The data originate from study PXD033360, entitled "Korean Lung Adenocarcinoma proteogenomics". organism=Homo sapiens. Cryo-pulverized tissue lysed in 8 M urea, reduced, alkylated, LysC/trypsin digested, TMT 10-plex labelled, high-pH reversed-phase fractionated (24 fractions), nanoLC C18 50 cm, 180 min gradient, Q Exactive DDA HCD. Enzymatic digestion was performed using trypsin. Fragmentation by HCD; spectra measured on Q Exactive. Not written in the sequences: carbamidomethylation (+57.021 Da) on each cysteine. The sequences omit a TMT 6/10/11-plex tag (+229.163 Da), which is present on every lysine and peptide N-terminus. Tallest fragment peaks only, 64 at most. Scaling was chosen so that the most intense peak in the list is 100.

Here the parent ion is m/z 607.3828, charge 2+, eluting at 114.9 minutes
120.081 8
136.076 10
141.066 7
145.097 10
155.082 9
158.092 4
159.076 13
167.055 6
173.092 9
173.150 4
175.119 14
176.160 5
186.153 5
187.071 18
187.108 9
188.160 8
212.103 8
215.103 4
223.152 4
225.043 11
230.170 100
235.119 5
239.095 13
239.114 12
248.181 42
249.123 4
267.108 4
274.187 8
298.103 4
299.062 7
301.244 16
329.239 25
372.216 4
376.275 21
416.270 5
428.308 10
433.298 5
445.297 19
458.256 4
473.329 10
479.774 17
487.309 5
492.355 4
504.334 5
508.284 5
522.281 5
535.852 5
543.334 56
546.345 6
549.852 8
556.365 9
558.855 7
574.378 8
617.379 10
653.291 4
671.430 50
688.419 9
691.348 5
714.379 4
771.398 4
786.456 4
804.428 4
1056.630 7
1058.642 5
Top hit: VVDPTKP 99%
Monoisotopic mass: 1212.7484 Da | Share of listed intensity explained: 41% | Bond coverage: 6 of 6 | From protein: Kallistatin (SERPINA4, P29622) | Protein's organism: Homo sapiens | Precursor neutral mass: 1212.751 Da
Peaks accounted for:
y2 +KP: 473.329
y3 +T: 574.378
y4 +P: 671.430
y5 +D: 786.456
b1 +V: 329.239
b2 +V: 428.308
b3 +D: 543.334
b6^2 +PTK: 549.852
y3-H2O: 556.365
a1: 301.244
intact tag: 230.170